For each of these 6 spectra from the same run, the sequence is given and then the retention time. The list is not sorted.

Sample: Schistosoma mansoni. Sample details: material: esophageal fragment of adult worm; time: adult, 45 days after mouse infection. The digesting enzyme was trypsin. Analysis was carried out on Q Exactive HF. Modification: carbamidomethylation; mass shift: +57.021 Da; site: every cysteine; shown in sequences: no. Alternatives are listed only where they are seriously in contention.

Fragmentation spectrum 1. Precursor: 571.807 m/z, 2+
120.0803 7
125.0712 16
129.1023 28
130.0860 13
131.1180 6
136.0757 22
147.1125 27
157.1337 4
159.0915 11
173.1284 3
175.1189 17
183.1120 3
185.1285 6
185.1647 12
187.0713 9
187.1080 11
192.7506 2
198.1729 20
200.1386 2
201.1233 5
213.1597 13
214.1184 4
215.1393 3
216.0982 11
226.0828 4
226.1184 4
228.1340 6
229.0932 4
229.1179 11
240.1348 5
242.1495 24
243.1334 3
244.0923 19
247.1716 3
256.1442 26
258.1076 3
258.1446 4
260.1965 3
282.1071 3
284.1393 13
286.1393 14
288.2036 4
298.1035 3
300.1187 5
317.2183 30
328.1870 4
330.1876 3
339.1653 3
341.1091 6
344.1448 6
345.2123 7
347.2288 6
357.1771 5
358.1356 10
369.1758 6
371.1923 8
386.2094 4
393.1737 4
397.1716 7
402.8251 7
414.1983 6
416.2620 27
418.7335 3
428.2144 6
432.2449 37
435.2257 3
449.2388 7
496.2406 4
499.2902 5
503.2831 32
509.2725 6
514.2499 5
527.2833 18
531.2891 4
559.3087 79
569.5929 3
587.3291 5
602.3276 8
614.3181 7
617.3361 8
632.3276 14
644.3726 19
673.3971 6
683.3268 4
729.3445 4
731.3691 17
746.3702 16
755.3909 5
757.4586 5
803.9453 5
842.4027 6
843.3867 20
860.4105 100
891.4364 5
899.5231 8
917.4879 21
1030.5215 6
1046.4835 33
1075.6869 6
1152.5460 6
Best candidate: NENLIPDSLK (confident)
Identified fragments: y1 147.1125; y2 260.1965; y3 347.2288; y5 559.3087; y8 899.5231; b2 244.0923; b3 358.1356; y1-H2O 129.1023; y1-NH3 130.0860; y6-NH3(2+) 328.1870; b2-H2O 226.0828; b3-NH3 341.1091; a2 216.0982
Retention time: 48.4 min

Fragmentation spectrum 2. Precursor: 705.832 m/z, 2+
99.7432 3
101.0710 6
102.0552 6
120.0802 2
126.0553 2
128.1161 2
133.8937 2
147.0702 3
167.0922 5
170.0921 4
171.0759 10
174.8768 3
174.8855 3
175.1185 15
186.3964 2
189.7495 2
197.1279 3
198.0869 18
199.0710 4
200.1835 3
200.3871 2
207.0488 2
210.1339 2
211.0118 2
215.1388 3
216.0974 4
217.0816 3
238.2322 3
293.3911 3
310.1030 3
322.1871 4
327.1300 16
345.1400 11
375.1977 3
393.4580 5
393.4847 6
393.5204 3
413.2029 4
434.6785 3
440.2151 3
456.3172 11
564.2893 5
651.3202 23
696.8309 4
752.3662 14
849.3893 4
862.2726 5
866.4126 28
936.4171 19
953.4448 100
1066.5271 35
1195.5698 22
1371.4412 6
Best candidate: QSEISNTSGNAFR (confident)
Identified fragments: y1 175.1185; y2 322.1871; y5 564.2893; y6 651.3202; y7 752.3662; y8 866.4126; y9 953.4448; y10 1066.5271; y11 1195.5698; b2 216.0974; b3 345.1400; y8-NH3 849.3893; y9-NH3 936.4171; b2-H2O 198.0869; b2-NH3 199.0710; b3-H2O 327.1300; b4-H2O 440.2151; a1 101.0710; prec-H2O(2+) 696.8309; internal SE 217.0816; Imm-E 102.0552; Imm-F 120.0802
Retention time: 31.3 min

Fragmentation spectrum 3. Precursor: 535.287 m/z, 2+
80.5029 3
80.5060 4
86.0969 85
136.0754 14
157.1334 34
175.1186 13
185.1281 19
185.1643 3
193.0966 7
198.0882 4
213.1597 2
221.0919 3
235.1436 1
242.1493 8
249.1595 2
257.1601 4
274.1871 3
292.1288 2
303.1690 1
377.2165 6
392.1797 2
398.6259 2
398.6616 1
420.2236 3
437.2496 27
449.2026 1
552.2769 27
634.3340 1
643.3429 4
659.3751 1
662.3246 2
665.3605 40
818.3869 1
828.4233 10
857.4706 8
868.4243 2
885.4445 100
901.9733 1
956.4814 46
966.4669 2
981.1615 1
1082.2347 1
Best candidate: LAGYIDYVR (confident)
Identified fragments: y1 175.1186; y2 274.1871; y3 437.2496; y4 552.2769; y5 665.3605; y6 828.4233; y7 885.4445; y8 956.4814; b2 185.1281; b3 242.1493; y2-NH3 257.1601; y3-NH3 420.2236; y7-NH3 868.4243; a2 157.1334; internal GY-CO 193.0966; internal GY 221.0919; internal AGY 292.1288; internal YID 392.1797; internal GYID 449.2026; Imm-L/I 86.0969; Imm-Y 136.0754
Retention time: 48.2 min

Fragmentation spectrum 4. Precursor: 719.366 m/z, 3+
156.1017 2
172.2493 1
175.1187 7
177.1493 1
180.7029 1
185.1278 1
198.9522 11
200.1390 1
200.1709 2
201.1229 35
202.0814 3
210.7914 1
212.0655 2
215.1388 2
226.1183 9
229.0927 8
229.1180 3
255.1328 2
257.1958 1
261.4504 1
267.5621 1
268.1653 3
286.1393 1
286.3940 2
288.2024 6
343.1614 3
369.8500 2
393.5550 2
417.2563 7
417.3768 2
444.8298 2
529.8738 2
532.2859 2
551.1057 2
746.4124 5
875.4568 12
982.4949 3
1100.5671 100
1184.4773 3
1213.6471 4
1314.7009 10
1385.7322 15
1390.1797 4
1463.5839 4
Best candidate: DINNSNIATLPQETLDNKR (confident)
Identified fragments: y1 175.1187; y3 417.2563; y4 532.2859; y6 746.4124; y7 875.4568; y9 1100.5671; y10 1213.6471; y11 1314.7009; y12 1385.7322; b2 229.1180; b3 343.1614; b18-H2O(2+) 982.4949; a2 201.1229; internal IA 185.1278; internal NS 202.0814; internal TL 215.1388; internal PQ 226.1183; internal NN 229.0927
Retention time: 49.4 min

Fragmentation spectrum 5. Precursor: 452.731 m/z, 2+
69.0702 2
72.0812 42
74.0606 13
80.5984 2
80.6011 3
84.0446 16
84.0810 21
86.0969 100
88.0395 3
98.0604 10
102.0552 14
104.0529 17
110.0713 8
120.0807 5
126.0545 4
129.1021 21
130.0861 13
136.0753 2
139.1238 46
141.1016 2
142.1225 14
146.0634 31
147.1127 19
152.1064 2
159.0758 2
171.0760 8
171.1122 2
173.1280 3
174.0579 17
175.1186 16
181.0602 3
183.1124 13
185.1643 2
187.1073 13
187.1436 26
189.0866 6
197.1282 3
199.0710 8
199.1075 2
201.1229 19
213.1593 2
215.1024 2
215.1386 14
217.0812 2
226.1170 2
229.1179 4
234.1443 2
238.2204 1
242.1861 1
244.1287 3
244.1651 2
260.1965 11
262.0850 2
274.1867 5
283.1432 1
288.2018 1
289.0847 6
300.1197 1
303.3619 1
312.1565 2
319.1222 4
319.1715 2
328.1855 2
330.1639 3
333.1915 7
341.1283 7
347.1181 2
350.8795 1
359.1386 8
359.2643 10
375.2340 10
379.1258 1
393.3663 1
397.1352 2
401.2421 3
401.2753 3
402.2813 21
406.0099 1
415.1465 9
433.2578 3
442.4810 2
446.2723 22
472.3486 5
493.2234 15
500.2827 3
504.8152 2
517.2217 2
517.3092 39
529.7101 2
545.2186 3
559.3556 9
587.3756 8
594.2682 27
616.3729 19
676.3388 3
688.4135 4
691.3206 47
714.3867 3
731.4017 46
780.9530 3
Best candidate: [+42.0106]-MDVDKVR (confident)
Identified fragments: y1 175.1186; y2 274.1867; y3 402.2813; y4 517.3092; y5 616.3729; y6 731.4017; b1 174.0579; b2 289.0847; y4-NH3 500.2827; a1 146.0634; Imm-V 72.0812; Imm-K-NH3 84.0810; Imm-D 88.0395; Imm-M 104.0529
Retention time: 34.7 min

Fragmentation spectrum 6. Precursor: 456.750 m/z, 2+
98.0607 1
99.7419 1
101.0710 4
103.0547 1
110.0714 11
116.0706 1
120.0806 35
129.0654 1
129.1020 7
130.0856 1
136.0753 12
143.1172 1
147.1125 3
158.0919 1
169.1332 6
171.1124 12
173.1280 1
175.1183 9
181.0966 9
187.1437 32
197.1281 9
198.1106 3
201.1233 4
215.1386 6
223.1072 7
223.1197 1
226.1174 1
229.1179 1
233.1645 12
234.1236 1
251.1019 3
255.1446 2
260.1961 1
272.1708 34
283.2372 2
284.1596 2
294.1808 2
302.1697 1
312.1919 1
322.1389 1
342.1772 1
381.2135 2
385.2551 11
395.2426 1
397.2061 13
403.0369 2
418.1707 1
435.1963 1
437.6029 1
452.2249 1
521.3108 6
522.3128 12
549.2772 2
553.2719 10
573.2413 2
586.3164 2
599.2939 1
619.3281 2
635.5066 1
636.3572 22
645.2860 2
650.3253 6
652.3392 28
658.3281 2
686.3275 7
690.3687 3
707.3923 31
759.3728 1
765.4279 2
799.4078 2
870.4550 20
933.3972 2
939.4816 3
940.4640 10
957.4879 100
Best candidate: FLVTYNR (confident)
Identified fragments: y1 175.1183; y3 452.2249; y4 553.2719; y5 652.3392; y6 765.4279; y1-NH3 158.0919; y3-NH3 435.1963; a2 233.1645; Imm-F 120.0806; Imm-Y 136.0753
Probably co-isolated: VPTISYANHIPR (3+), giving b2 197.1281; y2 272.1708; y3 385.2551; y4 522.3128; y5 636.3572; y6 707.3923; y7 870.4550; y8 957.4879
Retention time: 40.5 min